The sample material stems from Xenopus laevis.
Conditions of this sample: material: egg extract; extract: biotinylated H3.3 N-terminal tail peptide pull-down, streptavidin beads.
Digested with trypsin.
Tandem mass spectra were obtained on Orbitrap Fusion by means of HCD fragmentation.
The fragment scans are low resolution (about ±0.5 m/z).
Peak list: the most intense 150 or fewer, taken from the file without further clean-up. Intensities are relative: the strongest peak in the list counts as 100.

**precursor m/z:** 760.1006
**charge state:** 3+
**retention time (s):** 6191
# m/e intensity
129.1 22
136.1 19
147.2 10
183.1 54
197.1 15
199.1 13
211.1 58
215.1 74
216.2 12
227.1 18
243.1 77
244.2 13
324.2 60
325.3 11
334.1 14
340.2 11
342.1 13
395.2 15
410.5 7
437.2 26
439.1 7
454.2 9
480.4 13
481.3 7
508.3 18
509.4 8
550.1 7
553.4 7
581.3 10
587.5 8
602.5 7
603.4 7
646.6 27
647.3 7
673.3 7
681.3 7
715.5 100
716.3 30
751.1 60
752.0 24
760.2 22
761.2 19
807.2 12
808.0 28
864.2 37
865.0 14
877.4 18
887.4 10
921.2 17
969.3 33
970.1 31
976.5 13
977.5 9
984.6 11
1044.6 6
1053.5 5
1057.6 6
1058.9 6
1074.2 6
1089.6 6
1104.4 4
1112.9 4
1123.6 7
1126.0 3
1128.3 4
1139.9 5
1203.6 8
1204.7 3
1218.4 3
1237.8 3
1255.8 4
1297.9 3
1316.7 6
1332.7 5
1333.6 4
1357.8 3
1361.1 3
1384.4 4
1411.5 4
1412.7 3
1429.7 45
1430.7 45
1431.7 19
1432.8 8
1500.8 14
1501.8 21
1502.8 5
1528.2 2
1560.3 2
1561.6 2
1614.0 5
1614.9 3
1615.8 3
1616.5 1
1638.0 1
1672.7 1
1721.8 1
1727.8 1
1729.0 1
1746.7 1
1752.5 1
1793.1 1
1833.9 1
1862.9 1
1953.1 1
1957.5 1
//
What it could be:
#1 ELVPLLLAPENLVEKEISGSK | 98%
PTMs: none; Error: -1.4 ppm; Share of listed intensity explained: 48%; Backbone bonds with an ion: 12 of 20; Residues the ladder does not order: E1-L2, P4-L5, E14-S20
Marked peaks:
mz,ion
715.5,y13++
243.1,b2
215.1,a2
324.2,b3-H2O
751.1,y14++
1429.7,y13
1430.7,y13 M+1
864.2,y16++
969.3,y18++
646.6,y18+++
129.1,y1-H2O
877.4,y8
1500.8,y14
976.5,y9
342.1,b3
807.2,y15++
147.2,y1
977.5,y9 M+1
1203.6,y11
647.3,b6-H2O
1089.6,y10
1614.0,y15
1332.7,y12
1333.6,y12 M+1
1204.7,y11 M+1
1614.9,y15 M+1